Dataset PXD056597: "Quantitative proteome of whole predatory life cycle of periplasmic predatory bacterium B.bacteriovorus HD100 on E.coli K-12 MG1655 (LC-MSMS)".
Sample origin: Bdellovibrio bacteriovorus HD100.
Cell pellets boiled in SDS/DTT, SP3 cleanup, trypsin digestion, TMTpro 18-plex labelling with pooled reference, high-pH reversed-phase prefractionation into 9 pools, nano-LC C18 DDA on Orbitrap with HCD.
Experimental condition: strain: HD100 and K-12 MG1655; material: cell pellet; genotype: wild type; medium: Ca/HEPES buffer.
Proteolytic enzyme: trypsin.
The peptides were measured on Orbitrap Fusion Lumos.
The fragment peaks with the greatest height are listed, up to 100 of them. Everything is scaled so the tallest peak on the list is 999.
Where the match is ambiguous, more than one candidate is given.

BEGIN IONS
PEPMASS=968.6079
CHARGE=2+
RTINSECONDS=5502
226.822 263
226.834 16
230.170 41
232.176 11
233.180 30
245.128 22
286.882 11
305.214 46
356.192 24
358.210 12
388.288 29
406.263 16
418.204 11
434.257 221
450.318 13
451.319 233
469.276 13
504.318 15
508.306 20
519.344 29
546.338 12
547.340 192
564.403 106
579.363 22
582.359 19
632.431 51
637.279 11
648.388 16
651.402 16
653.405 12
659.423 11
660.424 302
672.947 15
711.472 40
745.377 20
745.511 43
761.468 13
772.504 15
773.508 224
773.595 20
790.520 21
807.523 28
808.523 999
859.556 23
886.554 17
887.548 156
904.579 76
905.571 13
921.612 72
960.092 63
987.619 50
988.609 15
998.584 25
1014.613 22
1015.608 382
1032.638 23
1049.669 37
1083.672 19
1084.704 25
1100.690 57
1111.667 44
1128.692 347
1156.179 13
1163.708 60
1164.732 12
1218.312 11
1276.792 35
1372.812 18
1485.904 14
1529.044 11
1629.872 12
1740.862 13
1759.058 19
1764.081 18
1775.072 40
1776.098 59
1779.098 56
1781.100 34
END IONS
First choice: (tmtpro)-ELLLNQIPFLK(tmtpro)
Certainty: confident, 99%
PTMs: a TMTpro tag on the N-terminus and a TMTpro tag on K11 | Molecular formula: C80[13C]14H156N16[15N]4O22 | Monoisotopic mass: 1935.2054 Da | Precursor mass error: -2.2 ppm | Bond coverage: 10 of 10 | From protein: ADP-heptose synthase (rfaE, Q6MPW9)
Peak annotations: [(245.13, "int. PF"), (305.21, "intact tag"), (356.19, "int. LNQ"), (358.21, "int. IPF"), (406.26, "a1"), (434.26, "b1"), (451.32, "y1"), (469.28, "int. LLNQ"), (519.34, "a2"), (547.34, "b2"), (564.40, "y2"), (582.36, "y7^2"), (632.43, "a3"), (660.42, "b3"), (711.47, "y3"), (745.51, "a4"), (773.51, "b4"), (808.52, "y4"), (859.56, "a5"), (887.55, "b5"), (904.58, "y5-17"), (921.61, "y5"), (960.09, "precursor-17^2"), (987.62, "a6"), (998.58, "b6-17"), (1015.61, "b6"), (1032.64, "y6-17"), (1049.67, "y6"), (1111.67, "b7-17"), (1128.69, "b7"), (1163.71, "y7"), (1276.79, "y8"), (1372.81, "b9"), (1485.90, "b10")]